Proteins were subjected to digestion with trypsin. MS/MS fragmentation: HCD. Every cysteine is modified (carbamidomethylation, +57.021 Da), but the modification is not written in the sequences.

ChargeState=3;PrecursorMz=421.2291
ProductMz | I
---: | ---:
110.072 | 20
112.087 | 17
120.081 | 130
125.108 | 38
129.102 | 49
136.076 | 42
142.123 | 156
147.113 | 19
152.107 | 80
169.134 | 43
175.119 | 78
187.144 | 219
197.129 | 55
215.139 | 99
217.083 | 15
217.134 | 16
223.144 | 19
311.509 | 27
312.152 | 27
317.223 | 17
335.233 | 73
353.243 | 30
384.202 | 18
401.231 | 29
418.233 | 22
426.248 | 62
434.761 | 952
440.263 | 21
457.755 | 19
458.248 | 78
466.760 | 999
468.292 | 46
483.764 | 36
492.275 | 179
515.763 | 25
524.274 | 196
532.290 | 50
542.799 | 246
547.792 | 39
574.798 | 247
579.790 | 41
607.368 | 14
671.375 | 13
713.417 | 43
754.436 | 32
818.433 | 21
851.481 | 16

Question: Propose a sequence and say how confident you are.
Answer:
1) LTDPFRPM[+15.9949]LR | 99%

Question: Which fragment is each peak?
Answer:
112.087: imm. R-17
120.081: imm. F
175.119: y1
187.144: a2
197.129: b2-18
215.139: b2
217.083: int. TD
311.509: y7^3
312.152: b3-18
401.231: int. PFR
418.233: y6^2
434.761: y7-64^2
458.248: y7-17^2
466.760: y7^2
468.292: y4-64
492.275: y8-64^2
515.763: y8-17^2
524.274: y8^2
532.290: y4
542.799: y9-64^2
574.798: y9^2
818.433: y6-17